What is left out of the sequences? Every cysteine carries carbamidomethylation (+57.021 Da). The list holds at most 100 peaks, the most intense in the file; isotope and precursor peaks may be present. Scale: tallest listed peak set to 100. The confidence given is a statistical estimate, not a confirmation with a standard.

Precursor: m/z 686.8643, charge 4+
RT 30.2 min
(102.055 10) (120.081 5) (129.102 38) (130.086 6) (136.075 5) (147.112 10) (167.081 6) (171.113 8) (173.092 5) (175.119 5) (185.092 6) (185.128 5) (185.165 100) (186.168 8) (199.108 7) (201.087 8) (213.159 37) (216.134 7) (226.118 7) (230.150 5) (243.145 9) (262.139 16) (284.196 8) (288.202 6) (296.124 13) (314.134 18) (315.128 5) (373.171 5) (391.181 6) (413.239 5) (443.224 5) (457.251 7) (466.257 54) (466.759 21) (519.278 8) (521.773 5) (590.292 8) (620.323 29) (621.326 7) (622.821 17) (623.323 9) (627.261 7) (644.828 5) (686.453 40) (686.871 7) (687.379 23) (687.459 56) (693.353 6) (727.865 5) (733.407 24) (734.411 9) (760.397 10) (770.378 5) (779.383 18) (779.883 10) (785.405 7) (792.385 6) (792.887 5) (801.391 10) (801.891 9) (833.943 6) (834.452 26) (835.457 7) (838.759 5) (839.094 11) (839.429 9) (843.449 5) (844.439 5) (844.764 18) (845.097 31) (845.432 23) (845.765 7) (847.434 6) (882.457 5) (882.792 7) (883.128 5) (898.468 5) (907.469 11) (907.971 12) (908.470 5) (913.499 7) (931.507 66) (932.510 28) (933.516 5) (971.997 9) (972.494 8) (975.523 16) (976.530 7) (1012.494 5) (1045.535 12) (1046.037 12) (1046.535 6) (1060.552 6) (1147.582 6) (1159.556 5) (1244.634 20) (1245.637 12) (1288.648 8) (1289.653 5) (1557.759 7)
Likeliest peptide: VIAENKFGLSKPSEPSEPTITKEDK [near certain]
Elemental formula: C121H198N30O42; Calculated mass: 2743.4280 Da; Precursor mass error: +0.0 ppm; Share of listed intensity explained: 75%; Bond coverage: 18 of 24; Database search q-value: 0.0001; From protein: Titin (TTN, Q8WZ42); Taxon: Homo sapiens; Precursor neutral mass: 2743.428 Da
Peaks accounted for: Imm-E at 102.055 | Imm-F at 120.081 | y1-H2O at 129.102 | y1-NH3 at 130.086 | y1 at 147.112 | int. PS-H2O at 167.081 | int. GL at 171.113 | int. AE-CO at 173.092 | int. PS at 185.092 | int. IA at 185.128 | a2 at 185.165 | a2 iso1 at 186.168 | int. PT at 199.108 | int. AE at 201.087 | b2 at 213.159 | int. SK at 216.134 | int. TK at 230.150 | int. NK at 243.145 | y2 at 262.139 | b3 at 284.196 | int. PSE-H2O at 296.124 | int. PSE at 314.134 | int. AEN at 315.128 | y3-H2O at 373.171 | y3 at 391.181 | b4 at 413.239 | int. AENK at 443.224 | y8-H2O^2+ at 457.251 | y8^2+ at 466.257 | y8^2+ iso1 at 466.759 | y4 at 519.278 | y5 at 620.323 | y5 iso1 at 621.326 | y11^2+ at 622.821 | y11^2+ iso1 at 623.323 | int. PSEPSE at 627.261 | y6 at 733.407 | y6 iso1 at 734.411 | y14-H2O^2+ at 770.378 | y14^2+ at 779.383 | y14^2+ iso1 at 779.883 | b16-H2O^2+ at 833.943 | y7 at 834.452 | y7 iso1 at 835.457 | y23^3+ at 844.764 | y23^3+ iso1 at 845.097 | y23^3+ iso2 at 845.432 | y23^3+ iso3 at 845.765 | y24^3+ at 882.457 | y24^3+ iso1 at 882.792 | y24^3+ iso2 at 883.128 | b17-H2O^2+ at 898.468 | b17^2+ at 907.469 | b17^2+ iso1 at 907.971 | b17^2+ iso2 at 908.470 | y8-H2O at 913.499 | y8 at 931.507 | y8 iso1 at 932.510 | y8 iso2 at 933.516 | y18^2+ at 971.997 | y18^2+ iso1 at 972.494 | y19^2+ at 1045.535 | y19^2+ iso1 at 1046.037 | y19^2+ iso2 at 1046.535 | y9 at 1060.552 | y10 at 1147.582 | y11 at 1244.634 | y11 iso1 at 1245.637 | y14 at 1557.759

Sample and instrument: organism=Homo sapiens. Proteolysis was carried out with trypsin. Instrument = Q Exactive; fragmentation = HCD.